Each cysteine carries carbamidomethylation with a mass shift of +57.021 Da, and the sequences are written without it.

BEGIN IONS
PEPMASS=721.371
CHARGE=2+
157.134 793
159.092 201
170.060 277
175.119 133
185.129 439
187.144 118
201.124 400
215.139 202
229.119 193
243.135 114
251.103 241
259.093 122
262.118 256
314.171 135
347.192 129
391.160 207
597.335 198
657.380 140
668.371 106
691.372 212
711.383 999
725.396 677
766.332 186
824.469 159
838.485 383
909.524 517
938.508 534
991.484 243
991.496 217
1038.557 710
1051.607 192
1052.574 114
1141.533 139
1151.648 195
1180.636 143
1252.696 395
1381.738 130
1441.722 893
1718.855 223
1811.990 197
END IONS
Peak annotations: 175.119 [y1] | 262.118 [b2] | 391.160 [b3] | 711.383 [y5] | 824.469 [y6] | 938.508 [y7] | 991.484 [b8] | 1051.607 [y8] | 1180.636 [y9]
Peptide: FNELNIPYYLR, 0.90
Mods: none
Molecular formula: C69H100N16O18
Calculated mass: 1440.7402 Da
Bonds covered: 7 of 10
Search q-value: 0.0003
Protein match: Phosphatidylserine decarboxylase proenzyme 1, mitochondrial (PSD1, A0A8S8ZAK4)
Location: 145-155
Organism: Sordaria macrospora
Precursor neutral mass: 1440.727 Da
Order not fixed by the main ion series: F1-N2, P7-Y8, Y9-L10

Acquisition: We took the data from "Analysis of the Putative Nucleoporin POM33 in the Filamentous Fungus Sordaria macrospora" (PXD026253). organism=Sordaria macrospora. Sample conditions: material: mycelium; medium: biomalt maize medium (BMM), liquid; time: 3 days growth; extract: anti-TagRFP-T pulldown, in-gel tryptic digest. Protein digestion was performed with trypsin. Note that the instrument was Q Exactive HF. The software merged each recognised isotope cluster into one peak at charge 1.